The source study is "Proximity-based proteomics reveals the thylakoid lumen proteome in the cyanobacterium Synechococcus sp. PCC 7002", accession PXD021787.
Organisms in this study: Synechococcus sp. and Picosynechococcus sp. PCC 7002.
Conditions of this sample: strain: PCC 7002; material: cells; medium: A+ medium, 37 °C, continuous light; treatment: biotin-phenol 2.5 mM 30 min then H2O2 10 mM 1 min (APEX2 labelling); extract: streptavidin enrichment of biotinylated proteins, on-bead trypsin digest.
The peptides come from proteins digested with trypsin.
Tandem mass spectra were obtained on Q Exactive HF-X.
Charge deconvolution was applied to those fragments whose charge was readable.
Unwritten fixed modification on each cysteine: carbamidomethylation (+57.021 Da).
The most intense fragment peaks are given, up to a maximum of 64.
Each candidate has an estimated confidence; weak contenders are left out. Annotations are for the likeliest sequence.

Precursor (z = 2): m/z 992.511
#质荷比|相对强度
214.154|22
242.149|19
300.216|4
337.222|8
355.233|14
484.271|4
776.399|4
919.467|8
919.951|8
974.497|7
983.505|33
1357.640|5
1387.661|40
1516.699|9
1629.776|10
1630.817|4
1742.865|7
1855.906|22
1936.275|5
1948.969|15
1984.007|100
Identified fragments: 1516.699 [y14], 1629.776 [y15], 1742.865 [y16], 242.149 [b2], 355.233 [b3], 919.467 [y17-H2O(2+)], 919.951 [y17-NH3(2+)], 337.222 [b3-H2O], 214.154 [a2], 983.505 [precursor-H2O(2+)], 1984.007 [precursor]
Ranking: {"QILIEPVFAQFVQAASGK and a calcium ion in place of two protons (+37.947 Da), position not fixed by the fragments": "40%"}
Precursor neutral mass: 1983.007 Da